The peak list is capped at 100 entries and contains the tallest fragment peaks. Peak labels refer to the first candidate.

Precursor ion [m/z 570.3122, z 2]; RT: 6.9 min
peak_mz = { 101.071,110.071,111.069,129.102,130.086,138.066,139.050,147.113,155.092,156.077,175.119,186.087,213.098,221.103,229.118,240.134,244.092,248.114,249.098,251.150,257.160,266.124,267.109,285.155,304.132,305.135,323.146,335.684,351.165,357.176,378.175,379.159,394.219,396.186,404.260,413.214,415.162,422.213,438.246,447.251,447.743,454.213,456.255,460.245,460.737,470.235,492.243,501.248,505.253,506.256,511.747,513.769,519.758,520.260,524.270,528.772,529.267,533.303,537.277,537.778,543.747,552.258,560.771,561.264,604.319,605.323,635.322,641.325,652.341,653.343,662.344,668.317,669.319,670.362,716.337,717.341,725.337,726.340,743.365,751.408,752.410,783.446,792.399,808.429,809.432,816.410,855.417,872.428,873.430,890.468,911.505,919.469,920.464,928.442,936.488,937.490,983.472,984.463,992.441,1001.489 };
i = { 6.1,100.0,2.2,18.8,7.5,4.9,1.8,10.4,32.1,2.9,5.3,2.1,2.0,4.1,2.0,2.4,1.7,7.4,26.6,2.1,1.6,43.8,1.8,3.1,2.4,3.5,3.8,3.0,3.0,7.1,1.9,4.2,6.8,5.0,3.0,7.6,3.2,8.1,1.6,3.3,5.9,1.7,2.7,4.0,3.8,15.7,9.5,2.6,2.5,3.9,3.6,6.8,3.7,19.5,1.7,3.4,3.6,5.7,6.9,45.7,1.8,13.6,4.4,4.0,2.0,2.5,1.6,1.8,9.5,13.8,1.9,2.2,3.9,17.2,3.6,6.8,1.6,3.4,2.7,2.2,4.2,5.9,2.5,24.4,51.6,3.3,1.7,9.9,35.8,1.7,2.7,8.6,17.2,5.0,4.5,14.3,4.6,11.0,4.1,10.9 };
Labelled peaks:
imm. Q: 101.071
imm. H: 110.071
y1: 175.119
b2: 229.118
y5 2+: 335.684
b3: 357.176
y3: 404.260
y7-H2O 2+: 447.251
y7-NH3 2+: 447.743
y7 2+: 456.255
y8-NH3 2+: 505.253
y8 2+: 513.769
y4: 533.303
y5: 670.362
y6: 783.446
y7: 911.505
Best match: LDQIHETKR
Probability: 0.99
Modifications: none
Molecular formula: C48H82N16O16
Precursor mass error: +0.3 ppm
Share of listed intensity explained: 21%

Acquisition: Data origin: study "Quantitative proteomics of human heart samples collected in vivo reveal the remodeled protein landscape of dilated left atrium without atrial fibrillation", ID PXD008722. Organism: Homo sapiens. Recorded for this sample: material: right atrium biopsy; clinical group: mitral valve regurgitation; fraction: 3. Proteins were cut into peptides with trypsin. These are HCD spectra acquired on Q Exactive.